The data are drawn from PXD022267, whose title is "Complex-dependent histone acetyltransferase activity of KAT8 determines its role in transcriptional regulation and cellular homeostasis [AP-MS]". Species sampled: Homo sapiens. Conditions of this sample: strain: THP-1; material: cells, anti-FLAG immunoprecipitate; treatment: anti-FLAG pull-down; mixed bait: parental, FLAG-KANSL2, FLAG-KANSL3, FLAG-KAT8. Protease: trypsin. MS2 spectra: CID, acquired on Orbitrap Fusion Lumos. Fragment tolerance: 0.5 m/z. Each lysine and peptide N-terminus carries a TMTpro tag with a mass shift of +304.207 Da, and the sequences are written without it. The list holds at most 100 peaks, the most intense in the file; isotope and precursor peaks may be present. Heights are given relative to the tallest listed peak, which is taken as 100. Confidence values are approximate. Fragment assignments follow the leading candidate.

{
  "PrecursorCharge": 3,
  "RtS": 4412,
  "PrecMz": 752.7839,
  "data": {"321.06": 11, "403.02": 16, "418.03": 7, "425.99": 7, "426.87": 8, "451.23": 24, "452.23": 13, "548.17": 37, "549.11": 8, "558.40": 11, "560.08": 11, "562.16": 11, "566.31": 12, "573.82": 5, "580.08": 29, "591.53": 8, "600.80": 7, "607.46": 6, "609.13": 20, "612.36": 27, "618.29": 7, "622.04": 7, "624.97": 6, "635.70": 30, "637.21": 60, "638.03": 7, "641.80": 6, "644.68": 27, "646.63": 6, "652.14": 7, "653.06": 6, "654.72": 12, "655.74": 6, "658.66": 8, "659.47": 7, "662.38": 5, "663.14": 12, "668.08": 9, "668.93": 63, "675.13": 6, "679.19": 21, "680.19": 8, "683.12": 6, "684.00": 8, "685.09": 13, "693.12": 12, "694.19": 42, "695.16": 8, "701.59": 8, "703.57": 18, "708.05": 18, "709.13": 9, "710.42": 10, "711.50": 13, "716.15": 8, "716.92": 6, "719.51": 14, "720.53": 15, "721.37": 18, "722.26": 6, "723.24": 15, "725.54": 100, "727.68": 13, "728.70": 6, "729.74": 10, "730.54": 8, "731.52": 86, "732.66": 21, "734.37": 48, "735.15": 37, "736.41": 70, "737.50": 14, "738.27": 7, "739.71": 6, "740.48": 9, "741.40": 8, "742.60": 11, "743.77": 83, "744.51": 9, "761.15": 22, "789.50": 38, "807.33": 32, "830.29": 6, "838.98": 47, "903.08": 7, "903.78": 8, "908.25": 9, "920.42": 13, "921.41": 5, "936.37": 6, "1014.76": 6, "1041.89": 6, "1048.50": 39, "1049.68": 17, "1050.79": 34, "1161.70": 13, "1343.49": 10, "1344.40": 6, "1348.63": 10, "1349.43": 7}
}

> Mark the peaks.
b2++ 426.87
y1 451.23
b4++ 548.17
y2-H2O 562.16
y2 580.08
b5++ 612.36
b6++ 668.93
y3 679.19
y3 isotope 680.19
b7++ 725.54
y4 736.41
b8++ 761.15
b9++ 789.50
y5 807.33
b10++ 838.98
b11++ 903.78
y6 920.42
y6 isotope 921.41
y8 1161.70

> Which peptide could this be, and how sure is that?
KDQDQIIAGVEK (firm)

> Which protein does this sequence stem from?
PHD finger protein 20-like protein 1 (PHF20L1, A8MW92), residues 813 to 824.

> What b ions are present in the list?
b2, b4, b5, b6, b7, b8, b9, b10 and b11.

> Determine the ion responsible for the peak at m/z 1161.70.
At m/z 1161.70 the ion is y8, which denotes the last 8 residues (QIIAGVEK), charge 1+.

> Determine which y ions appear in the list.
y1, y2, y3, y4, y5, y6 and y8.